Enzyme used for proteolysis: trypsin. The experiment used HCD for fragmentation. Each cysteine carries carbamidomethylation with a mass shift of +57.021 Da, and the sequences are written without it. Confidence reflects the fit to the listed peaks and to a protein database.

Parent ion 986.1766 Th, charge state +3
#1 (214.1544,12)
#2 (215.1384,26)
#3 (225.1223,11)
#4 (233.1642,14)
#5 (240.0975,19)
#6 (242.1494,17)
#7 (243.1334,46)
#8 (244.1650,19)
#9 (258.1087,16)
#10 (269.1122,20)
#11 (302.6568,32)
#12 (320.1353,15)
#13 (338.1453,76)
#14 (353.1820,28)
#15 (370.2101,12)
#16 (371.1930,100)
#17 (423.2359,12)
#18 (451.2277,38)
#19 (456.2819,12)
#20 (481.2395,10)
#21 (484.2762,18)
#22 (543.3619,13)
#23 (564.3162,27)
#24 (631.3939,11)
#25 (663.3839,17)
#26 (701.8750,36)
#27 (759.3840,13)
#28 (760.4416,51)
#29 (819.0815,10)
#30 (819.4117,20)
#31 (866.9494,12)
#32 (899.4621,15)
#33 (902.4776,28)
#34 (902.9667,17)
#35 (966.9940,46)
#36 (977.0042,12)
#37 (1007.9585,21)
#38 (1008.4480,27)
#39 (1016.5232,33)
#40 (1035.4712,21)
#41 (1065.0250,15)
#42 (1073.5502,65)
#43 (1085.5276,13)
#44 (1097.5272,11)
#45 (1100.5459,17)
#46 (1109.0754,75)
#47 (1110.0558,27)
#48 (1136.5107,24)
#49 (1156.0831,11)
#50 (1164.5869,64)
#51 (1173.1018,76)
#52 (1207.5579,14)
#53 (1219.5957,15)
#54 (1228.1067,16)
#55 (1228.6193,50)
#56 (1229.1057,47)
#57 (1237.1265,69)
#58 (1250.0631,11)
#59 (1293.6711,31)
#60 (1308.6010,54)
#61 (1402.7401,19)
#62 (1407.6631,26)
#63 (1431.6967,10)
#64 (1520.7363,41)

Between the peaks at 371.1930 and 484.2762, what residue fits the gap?
The gap equals 113.0832 and corresponds to leucine or isoleucine (L/I), which has a residue mass of 113.0841.

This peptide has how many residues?
26 residues long.

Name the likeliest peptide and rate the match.
LEQLQQANVEASKDSGRLNDELLVMR
How sure: 0.99

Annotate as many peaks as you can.
371.1930 b3, 1173.1018 y21(2+), 1109.0754 y20(2+), 1237.1265 y22(2+), 1073.5502 y19(2+), 1164.5869 y21-NH3(2+), 760.4416 y6, 1228.6193 y22-NH3(2+), 243.1334 b2, 966.9940 y17(2+), 701.8750 y12(2+), 1016.5232 y18(2+), 1293.6711 y23(2+), 353.1820 b3-H2O, 902.4776 y16(2+), 215.1384 a2, 240.0975 int(EQ-H2O), 1402.7401 y12, 484.2762 b4, 242.1494 int(QL), 1100.5459 y20-NH3(2+), 1228.1067 y22-H2O(2+), 258.1087 int(EQ), 1065.0250 y19-NH3(2+), 759.3840 y13(2+), 456.2819 a4, 370.2101 int(QLQ), 214.1544 int(QL-CO), 866.9494 y15(2+), 225.1223 b2-H2O, 631.3939 y5

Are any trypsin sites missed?
It contains 2, located after K13 and R17.

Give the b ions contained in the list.
b2, b3 and b4.

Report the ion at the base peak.
mz=371.1930; ion=b3; description=the first 3 residues (LEQ), charge 1+